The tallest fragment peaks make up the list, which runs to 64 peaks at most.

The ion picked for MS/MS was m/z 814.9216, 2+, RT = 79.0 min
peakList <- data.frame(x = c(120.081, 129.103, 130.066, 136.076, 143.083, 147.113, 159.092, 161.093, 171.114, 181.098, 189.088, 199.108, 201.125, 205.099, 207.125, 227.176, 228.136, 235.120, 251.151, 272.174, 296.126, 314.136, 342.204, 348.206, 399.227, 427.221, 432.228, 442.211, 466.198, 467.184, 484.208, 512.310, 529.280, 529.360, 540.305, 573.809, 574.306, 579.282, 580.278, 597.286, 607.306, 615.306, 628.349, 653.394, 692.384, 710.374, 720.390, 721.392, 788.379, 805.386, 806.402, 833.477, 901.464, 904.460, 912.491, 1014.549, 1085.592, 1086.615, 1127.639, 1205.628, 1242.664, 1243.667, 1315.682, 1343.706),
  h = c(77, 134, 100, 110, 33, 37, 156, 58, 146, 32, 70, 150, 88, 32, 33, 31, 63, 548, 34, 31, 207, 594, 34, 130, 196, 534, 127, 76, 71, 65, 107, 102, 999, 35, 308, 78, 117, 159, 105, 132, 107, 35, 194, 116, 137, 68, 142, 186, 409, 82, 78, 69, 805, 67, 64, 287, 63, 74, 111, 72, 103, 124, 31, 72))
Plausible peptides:
1. STPTDLILC[Carbamidomethyl]VPHLY - 99%
Mods: carbamidomethylation on C9; Molecular formula: C74H117N17O22S; Theoretical neutral mass: 1627.8280 Da; Error: +0.4 ppm; Protein match: Cytoskeleton-associated protein 5 (Ckap5, A2AGT5); Residues: 1011-1024; Taxon: Mus musculus; Cleavage: one end was not made by the enzyme; Residues the ladder does not order: S1-T2, H12-Y14
Peak labels:
529.280  y4
901.464  y7
314.136  int PTD
427.221  int PTDL
788.379  y6
540.305  int PTDLI
1014.549  y8
296.126  int PTD-H2O
628.349  y5
597.286  b6-H2O
348.206  int PHL
432.228  y3
1243.667  y10 13C
653.394  int PTDLIL
1127.639  y9
136.076  immonium Y
484.208  b5-H2O
1242.664  y10
1343.706  y11
189.088  b2
710.374  b7-H2O
161.093  a2
615.306  b6
342.204  int DLI

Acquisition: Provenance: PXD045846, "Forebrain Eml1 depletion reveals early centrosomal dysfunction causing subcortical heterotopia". Organism: Mus musculus. The sample: strain: Neuro2A; material: cells; genotype: BioID-EML1 wild type; treatment: biotin; dose: 0.05 mM; extract: streptavidin pull-down of biotinylated proteins. Protease used: trypsin. Instrument = Q Exactive; fragmentation = HCD.